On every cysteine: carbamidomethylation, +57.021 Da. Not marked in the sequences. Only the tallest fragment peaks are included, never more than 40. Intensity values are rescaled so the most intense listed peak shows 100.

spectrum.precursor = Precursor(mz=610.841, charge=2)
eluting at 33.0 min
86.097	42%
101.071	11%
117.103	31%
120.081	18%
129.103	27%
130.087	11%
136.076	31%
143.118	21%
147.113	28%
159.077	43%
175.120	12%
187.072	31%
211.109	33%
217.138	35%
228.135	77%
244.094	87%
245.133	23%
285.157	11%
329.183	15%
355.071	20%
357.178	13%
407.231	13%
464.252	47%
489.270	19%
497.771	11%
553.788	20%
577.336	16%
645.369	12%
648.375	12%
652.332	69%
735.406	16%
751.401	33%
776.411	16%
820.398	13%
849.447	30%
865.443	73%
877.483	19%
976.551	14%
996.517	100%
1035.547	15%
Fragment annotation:
147.11: y1
648.38: y5
877.48: y8
976.55: y9
245.13: b2
129.10: y1-18
130.09: y1-17
217.14: a2
86.10: imm(L/I)
Sequence: MLVSAAEMLKK (prob. 0.90)
Modifications: none | Calculated monoisotopic mass: 1219.6669 Da | Share of listed intensity explained: 18% | Cleavages seen: 4 of 10 | Precursor neutral mass: 1219.667 Da | Order not fixed by the main ion series: M1-L2, S4-A6, E7-K10

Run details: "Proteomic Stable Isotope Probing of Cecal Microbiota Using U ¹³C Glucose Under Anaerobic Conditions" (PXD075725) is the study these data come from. Experimental condition: organism: mouse cecal microbiota; treatment: 100% U-13C glucose labelling; medium: deoxygenated M9 medium with 0.3 g/L sodium thioglycolate; setting: anaerobic incubation. The proteins had been digested by trypsin. The spectra come from Orbitrap Fusion Lumos, and fragmentation was by HCD.